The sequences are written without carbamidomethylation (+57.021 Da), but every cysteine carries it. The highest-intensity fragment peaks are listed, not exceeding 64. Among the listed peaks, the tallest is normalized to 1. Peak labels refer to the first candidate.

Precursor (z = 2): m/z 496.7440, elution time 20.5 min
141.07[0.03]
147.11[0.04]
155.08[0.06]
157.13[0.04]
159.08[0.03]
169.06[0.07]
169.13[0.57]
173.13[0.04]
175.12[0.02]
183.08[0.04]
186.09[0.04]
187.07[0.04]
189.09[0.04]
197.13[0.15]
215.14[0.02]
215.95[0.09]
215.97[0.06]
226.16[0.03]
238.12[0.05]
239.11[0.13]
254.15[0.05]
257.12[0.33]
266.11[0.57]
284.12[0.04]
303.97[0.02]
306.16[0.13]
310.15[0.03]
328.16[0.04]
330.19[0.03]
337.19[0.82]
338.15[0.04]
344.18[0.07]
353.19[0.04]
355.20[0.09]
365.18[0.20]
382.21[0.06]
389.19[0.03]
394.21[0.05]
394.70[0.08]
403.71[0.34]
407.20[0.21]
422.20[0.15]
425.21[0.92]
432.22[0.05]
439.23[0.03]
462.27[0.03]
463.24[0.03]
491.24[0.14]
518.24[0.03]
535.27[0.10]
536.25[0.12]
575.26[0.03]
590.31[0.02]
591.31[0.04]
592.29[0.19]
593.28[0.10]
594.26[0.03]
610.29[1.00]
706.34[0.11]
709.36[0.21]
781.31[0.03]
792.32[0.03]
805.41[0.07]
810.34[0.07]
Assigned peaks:
y(2) 257.12
y(3) 328.16
y(4) 425.21
y(6) 610.29
y(7) 709.36
y(8)²⁺ 403.71
y(9)²⁺ 432.22
b(2) 187.07
b(3) 284.12
y(2)-H2O 239.11
y(3)-H2O 310.15
y(4)-H2O 407.20
y(5)-H2O 535.27
y(5)-NH3 536.25
y(6)-H2O 592.29
y(8)-H2O²⁺ 394.70
b(2)-H2O 169.06
b(3)-H2O 266.11
b(4)-H2O 365.18
b(5)-H2O 422.20
a(2) 159.08
internal GP 155.08
internal PV-CO 169.13
internal GQ 186.09
internal PV 197.13
internal GPV 254.15
internal PAH 306.16
internal PVGQ 382.21
Peptide matches:
1. EGPVGQPAHT: 99%
Molecular formula: C42H65N13O15
Theoretical neutral mass: 991.4723 Da
Mass error: +1.1 ppm
Share of listed intensity explained: 70%
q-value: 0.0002
Organism: Bos taurus
Measured neutral mass: 991.473 Da
Order taken from the database: G5-Q6, H9-T10

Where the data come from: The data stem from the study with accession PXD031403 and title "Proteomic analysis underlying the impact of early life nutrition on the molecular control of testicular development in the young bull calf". Sample origin: Bos taurus. Sample details: material: testes parenchyma. Proteolysis: trypsin. Acquisition details: instrument Q Exactive, fragmentation HCD.